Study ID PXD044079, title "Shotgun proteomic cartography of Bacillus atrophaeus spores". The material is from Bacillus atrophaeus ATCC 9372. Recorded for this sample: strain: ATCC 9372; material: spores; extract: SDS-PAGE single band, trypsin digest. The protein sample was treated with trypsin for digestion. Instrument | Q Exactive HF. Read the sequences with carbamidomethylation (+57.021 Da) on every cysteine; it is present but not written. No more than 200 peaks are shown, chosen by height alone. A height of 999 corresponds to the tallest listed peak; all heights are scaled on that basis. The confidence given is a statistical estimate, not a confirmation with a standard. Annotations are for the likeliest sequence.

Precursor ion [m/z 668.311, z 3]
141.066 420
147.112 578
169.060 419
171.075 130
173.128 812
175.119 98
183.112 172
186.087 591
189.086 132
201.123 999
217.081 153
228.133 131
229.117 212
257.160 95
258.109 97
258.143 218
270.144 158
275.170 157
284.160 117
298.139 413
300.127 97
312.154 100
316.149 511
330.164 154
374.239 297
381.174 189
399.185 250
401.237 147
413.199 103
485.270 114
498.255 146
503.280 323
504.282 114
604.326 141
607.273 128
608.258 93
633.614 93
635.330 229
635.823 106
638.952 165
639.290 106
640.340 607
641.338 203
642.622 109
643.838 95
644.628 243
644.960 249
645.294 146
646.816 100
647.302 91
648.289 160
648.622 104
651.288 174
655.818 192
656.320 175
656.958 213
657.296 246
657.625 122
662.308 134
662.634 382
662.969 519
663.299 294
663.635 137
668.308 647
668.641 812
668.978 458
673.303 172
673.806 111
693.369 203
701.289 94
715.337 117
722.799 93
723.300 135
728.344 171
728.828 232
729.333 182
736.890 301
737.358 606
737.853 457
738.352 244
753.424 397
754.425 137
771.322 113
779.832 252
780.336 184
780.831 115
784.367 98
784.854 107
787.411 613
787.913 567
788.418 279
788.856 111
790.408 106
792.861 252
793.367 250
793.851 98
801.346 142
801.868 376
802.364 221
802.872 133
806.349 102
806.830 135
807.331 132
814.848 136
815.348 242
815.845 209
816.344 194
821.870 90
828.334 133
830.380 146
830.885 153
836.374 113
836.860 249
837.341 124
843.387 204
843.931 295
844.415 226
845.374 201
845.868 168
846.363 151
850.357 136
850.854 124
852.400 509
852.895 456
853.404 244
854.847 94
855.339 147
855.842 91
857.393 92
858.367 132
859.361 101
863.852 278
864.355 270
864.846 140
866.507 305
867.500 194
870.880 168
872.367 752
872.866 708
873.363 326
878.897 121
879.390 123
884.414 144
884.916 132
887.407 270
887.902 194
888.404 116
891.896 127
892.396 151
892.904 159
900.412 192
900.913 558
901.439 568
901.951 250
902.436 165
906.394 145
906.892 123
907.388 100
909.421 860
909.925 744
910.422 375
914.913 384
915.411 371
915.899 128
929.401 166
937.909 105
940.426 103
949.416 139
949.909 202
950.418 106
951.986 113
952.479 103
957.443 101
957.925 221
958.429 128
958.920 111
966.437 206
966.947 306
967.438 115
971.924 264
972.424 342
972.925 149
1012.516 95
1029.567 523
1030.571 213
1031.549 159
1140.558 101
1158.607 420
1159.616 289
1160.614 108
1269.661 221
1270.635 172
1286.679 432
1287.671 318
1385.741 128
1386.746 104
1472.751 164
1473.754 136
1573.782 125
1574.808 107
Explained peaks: nothing assigned
ID: no reliable match